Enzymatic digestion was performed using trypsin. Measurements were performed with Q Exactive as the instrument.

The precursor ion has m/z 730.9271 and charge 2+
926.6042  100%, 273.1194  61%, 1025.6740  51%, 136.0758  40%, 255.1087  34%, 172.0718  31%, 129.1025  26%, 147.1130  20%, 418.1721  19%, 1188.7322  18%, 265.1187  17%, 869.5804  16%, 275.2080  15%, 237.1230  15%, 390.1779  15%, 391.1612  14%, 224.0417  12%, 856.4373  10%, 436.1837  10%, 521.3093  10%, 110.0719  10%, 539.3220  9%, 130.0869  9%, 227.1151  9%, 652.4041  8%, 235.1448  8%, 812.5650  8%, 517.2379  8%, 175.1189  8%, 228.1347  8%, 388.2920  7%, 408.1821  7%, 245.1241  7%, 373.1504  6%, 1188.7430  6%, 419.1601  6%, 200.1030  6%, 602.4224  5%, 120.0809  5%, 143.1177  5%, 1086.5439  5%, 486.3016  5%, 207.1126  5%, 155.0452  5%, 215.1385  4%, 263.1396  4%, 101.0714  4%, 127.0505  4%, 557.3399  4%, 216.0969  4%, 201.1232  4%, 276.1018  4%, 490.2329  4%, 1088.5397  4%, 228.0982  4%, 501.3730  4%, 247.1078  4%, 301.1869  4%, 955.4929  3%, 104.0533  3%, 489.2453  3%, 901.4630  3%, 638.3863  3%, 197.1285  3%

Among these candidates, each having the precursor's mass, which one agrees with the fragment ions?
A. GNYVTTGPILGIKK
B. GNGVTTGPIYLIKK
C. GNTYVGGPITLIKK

Choice C (GNTYVGGPITLIKK).

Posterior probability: 99%
Fragment assignments:
926.60  y9+
273.12  b3+
1025.67  y10+
136.08  Imm-Y
255.11  b3-H2O+
172.07  b2+
129.10  y1-H2O+
147.11  y1+
418.17  b4-H2O+
1188.73  y11+
265.12  int. TY
869.58  y8+
275.21  y2+
237.12  int. TY-CO
436.18  b4+
130.09  y1-NH3+
235.14  int. YV-CO
812.57  y7+
517.24  b5-H2O+
388.29  y3+
245.12  a3+
419.16  b4-NH3+
602.42  y5+
155.05  b2-NH3+
215.14  int. IT
263.14  int. YV
216.10  int. NT
501.37  y4+
247.11  int. TY-H2O
197.13  int. IT-H2O